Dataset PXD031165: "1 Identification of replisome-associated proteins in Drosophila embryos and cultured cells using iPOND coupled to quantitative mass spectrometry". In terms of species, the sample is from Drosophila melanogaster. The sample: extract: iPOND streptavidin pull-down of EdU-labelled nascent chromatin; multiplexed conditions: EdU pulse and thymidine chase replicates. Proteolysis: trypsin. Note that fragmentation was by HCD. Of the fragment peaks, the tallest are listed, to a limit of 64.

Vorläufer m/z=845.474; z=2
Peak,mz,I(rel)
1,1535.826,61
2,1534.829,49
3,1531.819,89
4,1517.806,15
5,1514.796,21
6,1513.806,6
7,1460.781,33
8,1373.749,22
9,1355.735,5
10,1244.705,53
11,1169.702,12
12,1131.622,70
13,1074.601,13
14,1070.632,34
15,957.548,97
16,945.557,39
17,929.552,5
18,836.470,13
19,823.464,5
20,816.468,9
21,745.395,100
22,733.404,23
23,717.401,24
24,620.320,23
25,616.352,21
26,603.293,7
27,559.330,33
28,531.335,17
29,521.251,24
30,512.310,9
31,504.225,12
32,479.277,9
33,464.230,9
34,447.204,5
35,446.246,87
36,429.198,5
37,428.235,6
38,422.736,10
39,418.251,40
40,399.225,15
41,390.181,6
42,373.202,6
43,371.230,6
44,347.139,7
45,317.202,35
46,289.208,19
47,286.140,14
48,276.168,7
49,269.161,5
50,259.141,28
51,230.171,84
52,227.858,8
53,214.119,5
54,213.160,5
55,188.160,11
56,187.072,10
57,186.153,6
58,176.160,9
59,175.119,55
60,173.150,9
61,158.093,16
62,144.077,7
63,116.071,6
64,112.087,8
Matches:
1. (tmt)-SEIGEVLLVGGMTR (99%)
Modified residues: a TMT 6/10/11-plex tag on the N-terminus | Chemical formula: C70[13C]4H129N18[15N]O23S | Calculated mass: 1688.9334 Da | Matched intensity: 74% | Cleavages seen: 11 of 13 | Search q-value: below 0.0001 | Source protein: Heat shock 70 kDa protein cognate 5 (Hsc70-5, P29845) | Protein positions: 378-391 | Order not shown by the fragments: V6-L7, G11-M12
Marked peaks: 175.119 [y1+], 276.168 [y2+], 464.230 [y4+], 521.251 [y5+], 620.320 [y6+], 733.404 [y7+], 945.557 [y9+], 1074.601 [y10+], 1131.622 [y11+], 1244.705 [y12+], 1373.749 [y13+], 317.202 [b1+], 446.246 [b2+], 559.330 [b3+], 616.352 [b4+], 745.395 [b5+], 957.548 [b7+], 1070.632 [b8+], 1169.702 [b9+], 158.093 [y1-NH3+], 259.141 [y2-NH3+], 390.181 [y3-NH3+], 447.204 [y4-NH3+], 504.225 [y5-NH3+], 603.293 [y6-NH3+], 1355.735 [y13-H2O+], 428.235 [b2-H2O+], 289.208 [a1+], 418.251 [a2+], 531.335 [a3+], 717.401 [a5+], 929.552 [a7+], 836.470 [precursor-H2O++], 187.072 [int GE], 213.160 [int VL], 214.119 [int VGG], 286.140 [int GEV], 347.139 [int GGMT], 399.225 [int IGEV], 429.198 [int EIGE], 112.087 [imm R-NH3], 230.171 [intact tag]